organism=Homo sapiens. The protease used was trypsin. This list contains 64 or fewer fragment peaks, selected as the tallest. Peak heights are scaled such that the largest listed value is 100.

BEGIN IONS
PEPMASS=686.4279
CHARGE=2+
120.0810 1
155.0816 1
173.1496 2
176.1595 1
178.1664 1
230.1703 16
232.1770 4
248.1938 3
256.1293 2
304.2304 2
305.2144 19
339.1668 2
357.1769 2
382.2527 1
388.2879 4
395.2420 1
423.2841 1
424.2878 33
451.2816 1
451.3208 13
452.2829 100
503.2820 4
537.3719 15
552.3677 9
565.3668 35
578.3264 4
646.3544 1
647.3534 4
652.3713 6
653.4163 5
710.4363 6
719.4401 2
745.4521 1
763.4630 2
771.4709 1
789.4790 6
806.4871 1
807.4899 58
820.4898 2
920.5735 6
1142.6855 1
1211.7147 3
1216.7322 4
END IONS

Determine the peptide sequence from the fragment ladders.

In neutral form, the 2+ precursor at m/z 686.4279 has a mass of 1370.841 Da.

y series, reading in from the C-terminus, initial value water plus a proton (19.018):
y1 451.3208: +432.3030 = K(+304.21)
y2 552.3677: +101.0469 = T
y3 653.4163: +101.0486 = T
y4 710.4363: +57.0200 = G
y5 807.4899: +97.0536 = P
y6 920.5735: +113.0836 = L/I
Intact peptide (MH+) less the final y ion: 451.28 = F with the terminal +304.21

The b series is read from the N-terminus and starts from a proton (1.007):
b1 452.2829: +451.2756 = F with the terminal +304.21
b2 565.3668: +113.0839 = L/I
b4 719.4401: +154.0733 = a gap that may be G + P (this step gives no order)
b5 820.4898: +101.0497 = T
From the end of the b ladder to the whole peptide (MH+, less water): 533.35 = a gap that may be K(+304.21) + T (this step gives no order)

Spectrum assigned to (tmtpro)-FIPGTTK(tmtpro) (calc. 1370.842 Da). Note that the steps do not separate L from I.

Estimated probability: 99%
Explained peaks: b1 = 452.28, y5 = 807.49, b2 = 565.37, a1 = 424.29, cleaved tag = 305.21, a2 = 537.37, y1 = 451.32, y2 = 552.37, y6 = 920.57, y4 = 710.44, y5-H2O = 789.48, y3 = 653.42, internal PGTT = 357.18, b4 = 719.44, b5 = 820.49, internal PGT = 256.13, imm F = 120.08, internal PG = 155.08, y5-H2O^2 = 395.24